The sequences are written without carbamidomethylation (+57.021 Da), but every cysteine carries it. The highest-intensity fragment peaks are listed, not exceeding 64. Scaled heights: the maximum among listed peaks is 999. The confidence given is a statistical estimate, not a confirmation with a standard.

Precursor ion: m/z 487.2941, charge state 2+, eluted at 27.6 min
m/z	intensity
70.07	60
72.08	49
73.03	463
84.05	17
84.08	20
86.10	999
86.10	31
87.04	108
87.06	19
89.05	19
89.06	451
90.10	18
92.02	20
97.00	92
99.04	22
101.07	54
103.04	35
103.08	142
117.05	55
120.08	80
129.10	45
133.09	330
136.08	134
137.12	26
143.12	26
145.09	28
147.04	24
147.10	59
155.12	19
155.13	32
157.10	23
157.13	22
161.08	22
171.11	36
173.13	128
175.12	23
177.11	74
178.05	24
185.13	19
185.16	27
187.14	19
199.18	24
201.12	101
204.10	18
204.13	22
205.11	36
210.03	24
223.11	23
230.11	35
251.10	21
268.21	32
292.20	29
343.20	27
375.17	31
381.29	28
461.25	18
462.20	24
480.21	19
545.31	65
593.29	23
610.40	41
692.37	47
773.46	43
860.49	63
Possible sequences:
  LSYTQLLK[Label:13C(6)15N(2)] [0.75]
  another sequence or form [0.25]
Precursor neutral mass: 972.574 Da
Fragment matches:
mz,ion
84.05,imm(Q-NH3)
86.10,imm(L/I)
101.07,imm(Q)
136.08,imm(Y)
137.12,y1-H2O
155.13,y1
173.13,a2
201.12,b2
268.21,y2
343.20,int TQL
381.29,y3
480.21,int SYTQ
593.29,b5
610.40,y5
773.46,y6
860.49,y7

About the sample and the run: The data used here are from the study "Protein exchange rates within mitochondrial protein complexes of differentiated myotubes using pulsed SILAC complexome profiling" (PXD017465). The sample derives from Mus musculus. Experimental condition: strain: C2C12; material: differentiated myotubes, mitochondrial fraction; treatment: pulsed SILAC heavy arginine and lysine; time: 6 hours labelling. Protease used: trypsin. MS/MS on Q Exactive, fragmentation by HCD.